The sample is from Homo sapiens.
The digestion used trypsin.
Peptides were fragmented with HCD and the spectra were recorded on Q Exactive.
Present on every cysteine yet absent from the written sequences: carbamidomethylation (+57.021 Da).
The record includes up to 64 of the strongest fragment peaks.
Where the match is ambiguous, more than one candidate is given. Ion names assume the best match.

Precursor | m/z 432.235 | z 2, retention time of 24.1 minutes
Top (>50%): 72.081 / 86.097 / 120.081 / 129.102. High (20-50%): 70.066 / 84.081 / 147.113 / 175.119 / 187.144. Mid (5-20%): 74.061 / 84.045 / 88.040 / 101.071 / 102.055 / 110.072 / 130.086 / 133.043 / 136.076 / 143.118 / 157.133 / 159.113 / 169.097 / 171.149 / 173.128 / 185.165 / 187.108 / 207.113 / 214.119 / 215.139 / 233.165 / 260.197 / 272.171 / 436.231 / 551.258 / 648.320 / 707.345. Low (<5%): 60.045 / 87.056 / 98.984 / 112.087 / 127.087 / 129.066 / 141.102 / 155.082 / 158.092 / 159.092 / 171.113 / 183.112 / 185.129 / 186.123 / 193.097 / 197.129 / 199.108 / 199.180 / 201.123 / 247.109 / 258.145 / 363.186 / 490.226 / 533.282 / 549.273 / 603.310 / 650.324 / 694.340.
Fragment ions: 147.113 (y1 +K), 490.226 (y4 +NND), 603.310 (y5 +L), 129.102 (y1-H2O), 130.086 (y1-NH3), 233.165 (a2), 84.081 (immonium K-NH3), 86.097 (immonium L/I), 87.056 (immonium N), 88.040 (immonium D), 120.081 (immonium F)
Assignment: FLLNNDK
Match probability: 90%
Modifications: none
Explained intensity: 43%
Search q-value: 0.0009
Protein: AP-1 complex subunit gamma-1 (AP1G1, O43747)
Organism: Homo sapiens
Precursor neutral mass: 862.455 Da